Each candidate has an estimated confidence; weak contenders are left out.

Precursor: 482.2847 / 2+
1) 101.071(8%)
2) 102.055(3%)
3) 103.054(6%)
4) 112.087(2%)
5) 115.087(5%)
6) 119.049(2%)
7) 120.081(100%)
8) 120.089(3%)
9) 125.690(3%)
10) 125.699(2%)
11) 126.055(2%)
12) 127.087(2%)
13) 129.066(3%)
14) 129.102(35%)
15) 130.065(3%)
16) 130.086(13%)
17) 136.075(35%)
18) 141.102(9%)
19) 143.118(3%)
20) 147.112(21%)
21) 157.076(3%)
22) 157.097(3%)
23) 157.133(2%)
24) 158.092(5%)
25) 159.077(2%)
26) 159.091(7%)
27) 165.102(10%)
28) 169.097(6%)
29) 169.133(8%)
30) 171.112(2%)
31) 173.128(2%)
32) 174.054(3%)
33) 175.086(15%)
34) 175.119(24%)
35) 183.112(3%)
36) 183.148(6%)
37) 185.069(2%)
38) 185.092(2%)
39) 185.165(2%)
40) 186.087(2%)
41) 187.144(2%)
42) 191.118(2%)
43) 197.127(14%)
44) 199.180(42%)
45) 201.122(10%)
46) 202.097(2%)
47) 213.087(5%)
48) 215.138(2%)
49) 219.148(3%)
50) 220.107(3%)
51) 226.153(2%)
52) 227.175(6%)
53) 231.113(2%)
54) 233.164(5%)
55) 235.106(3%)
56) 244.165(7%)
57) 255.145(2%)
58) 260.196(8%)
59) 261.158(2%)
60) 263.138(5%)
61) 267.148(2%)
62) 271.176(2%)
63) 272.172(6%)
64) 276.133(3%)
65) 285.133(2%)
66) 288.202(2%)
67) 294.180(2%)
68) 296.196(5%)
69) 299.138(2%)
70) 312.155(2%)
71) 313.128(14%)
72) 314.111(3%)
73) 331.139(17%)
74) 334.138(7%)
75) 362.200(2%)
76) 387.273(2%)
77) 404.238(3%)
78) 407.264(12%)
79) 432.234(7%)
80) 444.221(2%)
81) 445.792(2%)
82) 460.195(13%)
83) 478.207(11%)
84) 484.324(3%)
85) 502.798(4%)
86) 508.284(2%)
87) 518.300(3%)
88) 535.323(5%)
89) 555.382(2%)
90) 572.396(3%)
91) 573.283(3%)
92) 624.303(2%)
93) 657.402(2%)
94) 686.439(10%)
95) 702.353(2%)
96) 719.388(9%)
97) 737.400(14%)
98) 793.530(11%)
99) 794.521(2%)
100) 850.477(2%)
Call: IIW[Oxidation]QFIK (90%)
Elemental formula: C49H74N10O10
Precursor mass error: -4.2 ppm
Organism: Homo sapiens
Peak assignments: immonium Q at 101.071; immonium F at 120.081; y1-H2O+ at 129.102; y1-NH3+ at 130.086; y1+ at 147.112; immonium W at 159.091; a2+ at 199.180; b2+ at 227.175; y2+ at 260.196; y3+ at 407.264; internal-IW[Oxidation]Q at 444.221; internal-W[Oxidation]QF at 478.207; y4-NH3+ at 518.300; y4+ at 535.323; y5+ at 737.400; y6+ at 850.477

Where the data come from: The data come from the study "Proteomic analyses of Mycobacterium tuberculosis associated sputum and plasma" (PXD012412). Organisms in this study: Mycobacterium tuberculosis and Homo sapiens. Proteins digested by filter-aided sample preparation (FASP) with trypsin; shotgun LC-MS/MS on an Ultimate 3000 nano-LC coupled to a Q Exactive mass spectrometer, data-dependent acquisition. The digestion used trypsin. Spectra were recorded on Q Exactive using HCD fragmentation.